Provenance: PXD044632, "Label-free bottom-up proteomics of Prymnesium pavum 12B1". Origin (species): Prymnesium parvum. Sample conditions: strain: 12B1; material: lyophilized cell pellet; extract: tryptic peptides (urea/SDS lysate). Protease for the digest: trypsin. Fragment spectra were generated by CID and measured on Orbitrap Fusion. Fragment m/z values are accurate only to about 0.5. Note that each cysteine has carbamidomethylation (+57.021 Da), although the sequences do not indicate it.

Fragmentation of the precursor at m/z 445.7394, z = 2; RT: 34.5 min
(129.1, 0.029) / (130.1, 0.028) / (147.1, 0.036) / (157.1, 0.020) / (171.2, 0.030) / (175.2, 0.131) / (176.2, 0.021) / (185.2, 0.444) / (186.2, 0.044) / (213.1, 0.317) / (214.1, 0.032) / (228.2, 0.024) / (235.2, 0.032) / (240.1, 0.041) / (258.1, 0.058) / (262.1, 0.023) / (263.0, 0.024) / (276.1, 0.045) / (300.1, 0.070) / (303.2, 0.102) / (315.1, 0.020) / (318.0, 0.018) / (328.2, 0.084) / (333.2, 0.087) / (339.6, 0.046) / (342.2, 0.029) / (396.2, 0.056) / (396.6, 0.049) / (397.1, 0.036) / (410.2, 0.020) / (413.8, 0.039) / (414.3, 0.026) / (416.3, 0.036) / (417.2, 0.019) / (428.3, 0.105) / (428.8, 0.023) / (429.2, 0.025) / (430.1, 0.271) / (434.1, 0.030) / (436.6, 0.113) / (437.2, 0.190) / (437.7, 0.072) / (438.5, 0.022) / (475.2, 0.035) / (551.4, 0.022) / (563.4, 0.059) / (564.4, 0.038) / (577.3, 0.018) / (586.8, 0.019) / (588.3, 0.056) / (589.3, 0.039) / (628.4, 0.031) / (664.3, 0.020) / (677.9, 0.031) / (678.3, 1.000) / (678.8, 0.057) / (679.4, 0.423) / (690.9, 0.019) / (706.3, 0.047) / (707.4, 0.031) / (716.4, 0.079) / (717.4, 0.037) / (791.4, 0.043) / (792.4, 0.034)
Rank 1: VLDM[+15.9949]IQR
Match confidence: confident, 98%
Calculated mass: 889.4691 Da | Precursor error: -5.5 ppm | Backbone bonds with an ion: 6 of 6 | Measured neutral mass: 889.464 Da
What each peak is:
  678.3 y5
  185.2 a2
  213.1 b2
  175.2 y1
  436.6 prec-H2O++
  303.2 y2
  328.2 b3
  716.4 b6
  300.1 a3
  563.4 y4
  588.3 b5
  791.4 y6
  717.4 b6 13C
  416.3 y3
  475.2 b4